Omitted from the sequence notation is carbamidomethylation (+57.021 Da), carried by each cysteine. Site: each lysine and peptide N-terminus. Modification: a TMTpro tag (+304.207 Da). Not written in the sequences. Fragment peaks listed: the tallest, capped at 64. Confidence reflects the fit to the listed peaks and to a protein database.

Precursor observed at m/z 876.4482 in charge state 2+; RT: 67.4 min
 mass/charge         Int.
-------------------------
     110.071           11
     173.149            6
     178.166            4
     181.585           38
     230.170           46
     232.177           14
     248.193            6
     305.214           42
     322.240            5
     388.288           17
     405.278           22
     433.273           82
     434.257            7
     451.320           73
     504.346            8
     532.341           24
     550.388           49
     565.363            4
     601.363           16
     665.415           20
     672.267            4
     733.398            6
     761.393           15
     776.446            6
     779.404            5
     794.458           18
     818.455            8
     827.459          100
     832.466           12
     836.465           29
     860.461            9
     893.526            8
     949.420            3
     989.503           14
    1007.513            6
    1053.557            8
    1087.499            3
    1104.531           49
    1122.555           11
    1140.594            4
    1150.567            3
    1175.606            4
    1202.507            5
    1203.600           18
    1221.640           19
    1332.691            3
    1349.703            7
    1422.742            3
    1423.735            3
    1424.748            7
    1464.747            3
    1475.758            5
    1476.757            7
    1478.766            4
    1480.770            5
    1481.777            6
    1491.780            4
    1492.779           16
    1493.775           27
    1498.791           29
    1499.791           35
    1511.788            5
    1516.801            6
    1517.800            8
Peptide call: QVS(ph)CVEDVK
Chance of being right: 99%
Modifications: phosphorylation on S3
Molecular formula: C59[13C]14H125N14[15N]4O26PS
Calculated mass: 1750.8822 Da
Mass error: -0.2 ppm
Explained intensity: 58%
Bonds covered: 8 of 8
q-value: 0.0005
From protein: Kelch domain-containing protein, putative (PF3D7_1468100, Q8IKF6)
Position in protein: 1661-1669
Protein's organism: Plasmodium falciparum
Observed mass: 1750.882 Da
Peak labels: 827.459 = parent-H3PO4++, 433.273 = b1, 451.320 = y1, 1104.531 = b7-H3PO4, 550.388 = y2, 305.214 = intact tag, 532.341 = b2, 405.278 = a1, 665.415 = y3, 1221.640 = y8-H3PO4, 794.458 = y4, 1203.600 = b8-H3PO4, 601.363 = b3-H3PO4, 761.393 = b4-H3PO4, 989.503 = b6-H3PO4, 860.461 = b5-H3PO4, 504.346 = a2, 893.526 = y5, 1053.557 = y6, 776.446 = y4-H2O, 1202.507 = b7

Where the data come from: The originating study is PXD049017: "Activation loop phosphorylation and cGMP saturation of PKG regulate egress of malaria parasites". The specimen is from Plasmodium falciparum 3D7. The sample: strain: 3D7; material: schizonts; treatment: compound 2 for 2 h then washout for 15 min; extract: phosphopeptides (SMOAC TiO2 and Fe-NTA), high pH reversed-phase fraction; tmt mix: PKG-GFP control, pkg T695A and pkg T695E lines (rapamycin treated), 3 biological x 2 technical replicates; fraction: 4. Digestion was done with trypsin. The mass spectrometer used was Orbitrap Eclipse, with HCD as the fragmentation method.